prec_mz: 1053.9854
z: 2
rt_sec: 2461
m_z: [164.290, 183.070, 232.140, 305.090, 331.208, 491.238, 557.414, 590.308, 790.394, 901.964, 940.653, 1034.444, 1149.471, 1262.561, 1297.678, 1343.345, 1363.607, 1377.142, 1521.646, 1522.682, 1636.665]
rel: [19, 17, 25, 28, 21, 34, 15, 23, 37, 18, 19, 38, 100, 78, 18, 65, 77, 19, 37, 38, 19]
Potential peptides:
  LGVNSDGTTIDEDAEVC[+57.0215]VGR - 0.90
Modifications: carbamidomethylation on C17; Elemental formula: C84H139N25O36S; Calculated mass: 2105.9535 Da; Error: +1.3 ppm; Matched intensity: 58%; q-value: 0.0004; Source protein: Fumarate reductase (SMACR_07424, A0A8S8ZMB7); Protein's organism: Sordaria macrospora; Precursor neutral mass: 2105.956 Da; Residues whose order the peaks leave open: L1-T8, E12-D13, A14-E15, G19-R20
Identified fragments: 232.140 y2 | 331.208 y3 | 491.238 y4 | 590.308 y5 | 790.394 y7 | 1034.444 y9 | 1149.471 y10 | 1262.561 y11 | 1363.607 y12

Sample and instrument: The sample material stems from Sordaria macrospora. The sample: genotype: wild type; medium: SWG medium. Digested with trypsin. The instrument in this experiment was Q Exactive HF; ions were fragmented by HCD.